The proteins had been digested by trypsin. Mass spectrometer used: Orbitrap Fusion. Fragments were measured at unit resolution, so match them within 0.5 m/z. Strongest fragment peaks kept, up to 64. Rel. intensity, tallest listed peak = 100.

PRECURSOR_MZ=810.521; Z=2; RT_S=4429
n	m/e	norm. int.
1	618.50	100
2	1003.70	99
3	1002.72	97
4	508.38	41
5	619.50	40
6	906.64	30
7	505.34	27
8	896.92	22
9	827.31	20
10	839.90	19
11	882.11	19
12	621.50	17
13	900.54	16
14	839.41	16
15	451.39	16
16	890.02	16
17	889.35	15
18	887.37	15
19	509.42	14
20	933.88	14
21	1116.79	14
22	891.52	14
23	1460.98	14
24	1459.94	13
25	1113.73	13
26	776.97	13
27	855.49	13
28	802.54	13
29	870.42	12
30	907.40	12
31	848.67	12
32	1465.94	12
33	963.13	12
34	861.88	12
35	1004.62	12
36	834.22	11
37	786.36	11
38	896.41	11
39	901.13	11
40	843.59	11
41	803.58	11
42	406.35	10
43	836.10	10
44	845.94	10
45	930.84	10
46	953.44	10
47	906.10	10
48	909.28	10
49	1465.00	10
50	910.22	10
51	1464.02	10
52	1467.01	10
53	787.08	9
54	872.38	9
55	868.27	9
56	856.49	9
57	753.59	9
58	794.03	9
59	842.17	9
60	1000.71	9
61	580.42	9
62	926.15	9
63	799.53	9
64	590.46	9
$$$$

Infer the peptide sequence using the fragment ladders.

Taking the precursor at m/z 810.521 with its charge of 2+, we get a neutral mass of 1619.027 Da.

y series from the C-terminal end, starting value H2O + H+ (19.018):
y1 451.39: +432.37 = K(+304.21)
y2 508.38: +56.99 = G
y3 621.50: +113.12 = L/I
y5 848.67: +227.17 = a gap that could be A + R, or L/I + N, or Q + V
y7 1002.72: +154.05 = a gap that could be G + P
Delta (MH+ - last y): 617.31 = residues left unassigned

Stepping through the b ions from the N-terminus, beginning from a proton (1.007):
b1 406.35: +405.34 = T with the terminal +304.21
b2 505.34: +98.99 = V
b3 618.50: +113.16 = L/I
b(n) 900.54: +282.04 = residues left unassigned

Between the cleavages of b 900.54 and y 848.67, by the precursor mass: 128.17 = Q
Between the cleavages of b 900.54 and y 621.50, by the precursor mass: 99.00 = V

Reading, N- to C-terminus: (+304.21)-TVL(154.05 Da)QVLGK(+304.21) (unresolved stretches are given as masses). Leu and Ile weigh the same, so both are written L.

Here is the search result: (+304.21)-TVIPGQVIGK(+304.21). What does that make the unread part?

154.05: PG, 154.074 by calculation
Peptide mass: 1619.027 Da (calculated).

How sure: high
Explained peaks: 618.50 b3; 1002.72 y7; 508.38 y2; 619.50 b3 13C; 505.34 b2; 621.50 y3; 900.54 b6; 451.39 y1; 509.42 y2 13C; 848.67 y5; 406.35 b1; 590.46 a3